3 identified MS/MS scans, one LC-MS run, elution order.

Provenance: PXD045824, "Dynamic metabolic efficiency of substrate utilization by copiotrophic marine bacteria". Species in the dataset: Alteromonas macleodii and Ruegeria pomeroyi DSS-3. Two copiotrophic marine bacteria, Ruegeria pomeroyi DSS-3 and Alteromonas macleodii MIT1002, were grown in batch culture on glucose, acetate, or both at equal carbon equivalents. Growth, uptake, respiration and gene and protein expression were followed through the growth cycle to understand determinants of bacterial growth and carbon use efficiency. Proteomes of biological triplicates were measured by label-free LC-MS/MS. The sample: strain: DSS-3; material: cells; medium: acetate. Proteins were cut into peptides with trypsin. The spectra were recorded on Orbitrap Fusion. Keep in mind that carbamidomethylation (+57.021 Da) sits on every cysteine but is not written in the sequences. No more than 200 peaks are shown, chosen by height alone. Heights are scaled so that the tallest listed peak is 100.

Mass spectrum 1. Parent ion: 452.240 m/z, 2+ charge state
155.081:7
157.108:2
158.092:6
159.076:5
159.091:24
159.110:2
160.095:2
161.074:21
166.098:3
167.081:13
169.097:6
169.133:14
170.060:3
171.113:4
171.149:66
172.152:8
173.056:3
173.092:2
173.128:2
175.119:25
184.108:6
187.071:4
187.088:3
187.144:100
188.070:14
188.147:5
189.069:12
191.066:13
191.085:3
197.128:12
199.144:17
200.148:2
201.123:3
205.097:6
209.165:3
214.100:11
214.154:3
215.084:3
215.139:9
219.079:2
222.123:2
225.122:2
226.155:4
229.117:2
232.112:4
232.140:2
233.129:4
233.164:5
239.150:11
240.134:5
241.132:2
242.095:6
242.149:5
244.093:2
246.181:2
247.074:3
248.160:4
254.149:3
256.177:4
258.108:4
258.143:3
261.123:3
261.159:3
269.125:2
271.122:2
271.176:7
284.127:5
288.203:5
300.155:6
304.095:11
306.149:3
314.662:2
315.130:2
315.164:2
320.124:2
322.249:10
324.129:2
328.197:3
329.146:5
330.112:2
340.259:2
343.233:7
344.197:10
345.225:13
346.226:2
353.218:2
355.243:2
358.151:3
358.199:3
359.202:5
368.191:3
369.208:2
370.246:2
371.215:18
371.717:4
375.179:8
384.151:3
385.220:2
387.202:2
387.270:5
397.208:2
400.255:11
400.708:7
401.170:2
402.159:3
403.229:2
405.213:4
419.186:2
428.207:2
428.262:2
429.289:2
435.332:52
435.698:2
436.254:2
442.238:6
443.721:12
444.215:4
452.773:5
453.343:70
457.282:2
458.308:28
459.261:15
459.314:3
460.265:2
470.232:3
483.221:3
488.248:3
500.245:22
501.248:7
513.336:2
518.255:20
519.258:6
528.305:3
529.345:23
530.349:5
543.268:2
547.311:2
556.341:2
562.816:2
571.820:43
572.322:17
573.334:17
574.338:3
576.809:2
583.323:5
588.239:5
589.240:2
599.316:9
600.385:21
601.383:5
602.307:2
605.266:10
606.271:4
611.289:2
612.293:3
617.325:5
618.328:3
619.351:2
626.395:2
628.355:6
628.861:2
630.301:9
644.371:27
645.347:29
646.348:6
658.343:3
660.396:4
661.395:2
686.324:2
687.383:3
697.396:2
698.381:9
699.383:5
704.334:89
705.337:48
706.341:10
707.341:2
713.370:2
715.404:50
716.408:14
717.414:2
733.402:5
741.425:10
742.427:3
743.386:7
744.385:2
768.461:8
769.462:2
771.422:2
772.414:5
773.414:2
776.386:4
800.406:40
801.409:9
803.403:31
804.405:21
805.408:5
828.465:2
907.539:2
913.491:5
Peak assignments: y7+ (715.404), y4+ (458.308), y1+ (175.119), y5+ (529.345), y6+ (600.385), a2+ (161.074), y7+ iso1 (716.408), b2+ (189.069), parent-NH3++ (443.721), b3+ (304.095), y7-NH3+ (698.381), y2-NH3+ (271.176), y1-NH3+ (158.092), y3+ (387.270), y6+ iso1 (601.383), y5+ iso1 (530.349), y2+ (288.203), y7-NH3+ iso1 (699.383), y4+ iso1 (459.314), y1-H2O+ (157.108), y7+ iso2 (717.414), y7-H2O+ (697.396), y3-NH3+ (370.246)
Best hit: GMDAAAVLR
Match probability: 99%
Other candidates: none
Precursor neutral mass: 902.465 Da
Residues the ladder does not order: G1-M2

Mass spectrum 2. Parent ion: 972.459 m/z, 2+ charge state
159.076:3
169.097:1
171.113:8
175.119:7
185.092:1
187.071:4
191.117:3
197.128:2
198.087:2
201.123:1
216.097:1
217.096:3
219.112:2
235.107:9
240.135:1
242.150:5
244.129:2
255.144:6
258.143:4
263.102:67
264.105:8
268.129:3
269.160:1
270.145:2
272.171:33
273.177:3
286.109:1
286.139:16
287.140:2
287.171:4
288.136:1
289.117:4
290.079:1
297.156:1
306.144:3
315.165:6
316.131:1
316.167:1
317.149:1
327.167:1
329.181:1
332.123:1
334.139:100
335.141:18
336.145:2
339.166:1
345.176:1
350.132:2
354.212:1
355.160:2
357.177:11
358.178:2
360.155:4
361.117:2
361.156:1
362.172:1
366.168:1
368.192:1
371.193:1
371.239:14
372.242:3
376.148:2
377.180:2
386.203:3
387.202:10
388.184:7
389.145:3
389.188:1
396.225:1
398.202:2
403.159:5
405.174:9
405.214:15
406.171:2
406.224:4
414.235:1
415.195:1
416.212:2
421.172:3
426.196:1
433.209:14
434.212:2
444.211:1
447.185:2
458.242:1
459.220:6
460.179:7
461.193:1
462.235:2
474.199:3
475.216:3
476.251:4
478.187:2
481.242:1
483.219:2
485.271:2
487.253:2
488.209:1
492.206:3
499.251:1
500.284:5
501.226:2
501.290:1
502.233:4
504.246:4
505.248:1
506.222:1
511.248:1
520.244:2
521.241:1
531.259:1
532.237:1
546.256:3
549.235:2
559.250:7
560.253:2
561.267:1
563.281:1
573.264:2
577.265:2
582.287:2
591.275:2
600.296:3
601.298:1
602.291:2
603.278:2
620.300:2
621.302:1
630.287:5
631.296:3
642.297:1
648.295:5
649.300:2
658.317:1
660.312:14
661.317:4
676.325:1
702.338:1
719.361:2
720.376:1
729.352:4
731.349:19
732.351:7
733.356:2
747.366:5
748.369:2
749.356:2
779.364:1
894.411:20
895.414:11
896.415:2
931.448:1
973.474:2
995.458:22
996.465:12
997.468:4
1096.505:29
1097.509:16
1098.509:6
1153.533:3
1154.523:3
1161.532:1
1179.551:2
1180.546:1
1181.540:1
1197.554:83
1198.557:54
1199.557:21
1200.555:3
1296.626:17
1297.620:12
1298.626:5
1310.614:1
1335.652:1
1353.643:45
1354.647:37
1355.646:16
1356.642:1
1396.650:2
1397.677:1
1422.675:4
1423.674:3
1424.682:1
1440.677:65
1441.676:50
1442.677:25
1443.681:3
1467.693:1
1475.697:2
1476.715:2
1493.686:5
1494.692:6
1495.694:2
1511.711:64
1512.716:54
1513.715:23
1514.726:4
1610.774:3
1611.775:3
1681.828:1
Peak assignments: b3+ (334.139), y10+ (1197.554), b2+ (263.102), y13+ (1440.677), y14+ (1511.711), y10+ iso1 (1198.557), y14+ iso1 (1512.716), y13+ iso1 (1441.676), y12+ (1353.643), y12+ iso1 (1354.647), y2+ (272.171), y9+ (1096.505), y13+ iso2 (1442.677), y14+ iso2 (1513.715), y8+ (995.458), y10+ iso2 (1199.557), y7+ (894.411), y6+ (731.349), b3+ iso1 (335.141), y11+ (1296.626), y12+ iso2 (1355.646), y9+ iso1 (1097.509), int(DAV) (286.139), a4+ (405.214), y5+ (660.312), y3+ (371.239), b4+ (433.209), y8+ iso1 (996.465), y11+ iso1 (1297.620), int(DAVA) (357.177), y7+ iso1 (895.414), a2+ (235.107), int(AV) (171.113), b2+ iso1 (264.105), y1+ (175.119), y6+ iso1 (732.351), y14-NH3+ (1494.692), y2-NH3+ (255.144), y9+ iso2 (1098.509), int(VASG) (315.165), y11+ iso2 (1298.626), b7-H2O+ (630.287), y4+ (500.284), b7+ (648.295), int(AVA) (242.150), b8+ (747.366), int(DA) (187.071), y8+ iso2 (997.468), a5+ (476.251), y13-H2O+ (1422.675), y5+ iso1 (661.317), y14+ iso3 (1514.726), int(VAS) (258.143), b8-H2O+ (729.352), b5+ (504.246), y15+ iso1 (1611.775), b7-H2O+ iso1 (631.296), y2+ iso1 (273.177), y15+ (1610.774), a3+ (306.144), y13-H2O+ iso1 (1423.674), y13+ iso3 (1443.681), int(AS) (159.076), int(CEV) (389.145), y3+ iso1 (372.242), y10+ iso3 (1200.555), y10-H2O+ (1179.551), int(SGV) (244.129), b4+ iso1 (434.212), y7+ iso2 (896.415), int(DAV) iso1 (287.140), a7+ (620.300), y14-NH3+ iso1 (1495.694), int(ASG-H2O) (198.087), b6-H2O+ (573.264), b6+ (591.275), y6+ iso2 (733.356), b7+ iso1 (649.300), int(VP) (197.128), int(ACE) (361.117), int(DAVA) iso1 (358.178), b3+ iso2 (336.145), b8+ iso1 (748.369), int(ASG) (216.097), int(VAS-H2O) (240.135), y12+ iso3 (1356.642), y10-H2O+ iso2 (1181.540), y10-H2O+ iso1 (1180.546), b10-H2O+ (931.448), b3-H2O+ (316.131), a6+ (563.281), int(AVAS) (329.181), y13-H2O+ iso2 (1424.682), b5+ iso1 (505.248), b4-H2O+ (415.195), y4+ iso1 (501.290), int(CE) (290.079), int(VT) (201.123), y16+ (1681.828), int(VASG) iso1 (316.167), y5-H2O+ (642.297), y3-NH3+ (354.212), int(SGVT) (345.176), a7+ iso1 (621.302)
Best hit: FDAVASGVTTTYACEVPR
Match probability: 99%
Other candidates: none
Precursor neutral mass: 1942.903 Da
Residues the ladder does not order: F1-D2

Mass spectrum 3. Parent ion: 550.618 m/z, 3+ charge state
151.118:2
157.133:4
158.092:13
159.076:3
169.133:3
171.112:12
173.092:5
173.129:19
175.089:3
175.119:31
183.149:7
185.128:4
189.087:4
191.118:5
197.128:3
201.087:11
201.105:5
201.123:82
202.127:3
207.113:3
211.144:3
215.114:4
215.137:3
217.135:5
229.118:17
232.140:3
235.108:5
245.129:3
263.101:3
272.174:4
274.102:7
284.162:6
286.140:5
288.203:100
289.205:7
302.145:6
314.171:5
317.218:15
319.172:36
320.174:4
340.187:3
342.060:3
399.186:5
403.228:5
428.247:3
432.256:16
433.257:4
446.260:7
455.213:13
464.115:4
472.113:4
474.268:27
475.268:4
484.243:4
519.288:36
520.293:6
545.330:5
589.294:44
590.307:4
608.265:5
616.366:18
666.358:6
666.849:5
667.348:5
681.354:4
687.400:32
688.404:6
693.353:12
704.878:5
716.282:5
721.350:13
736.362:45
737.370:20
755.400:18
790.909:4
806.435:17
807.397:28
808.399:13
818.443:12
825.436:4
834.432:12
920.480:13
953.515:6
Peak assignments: y2+ (288.203), a2+ (201.123), y6+ (736.362), y5+ (589.294), y1+ (175.119), y7+ (807.397), y4+ (474.268), y6+ iso1 (737.370), b2+ (229.118), y1-NH3+ (158.092), y7+ iso1 (808.399), y8+ (920.480), int(AE) (201.087), y2+ iso1 (289.205), y3+ (403.228), int(LAE) (314.171), int(AE-CO) (173.092), int(FD-CO) (235.108), b4-H2O+ (399.186), int(LA) (185.128), b8-H2O+ (825.436), y4+ iso1 (475.268), int(LA-CO) (157.133), int(TS) (189.087), int(FD) (263.101), a2+ iso1 (202.127), int(LT) (215.137), int(LT-H2O) (197.128)
Best hit: DLTSLAELAFDADLR
Match probability: 99%
Other candidates: none
Precursor neutral mass: 1648.832 Da
Residues the ladder does not order: D1-L2, T3-E7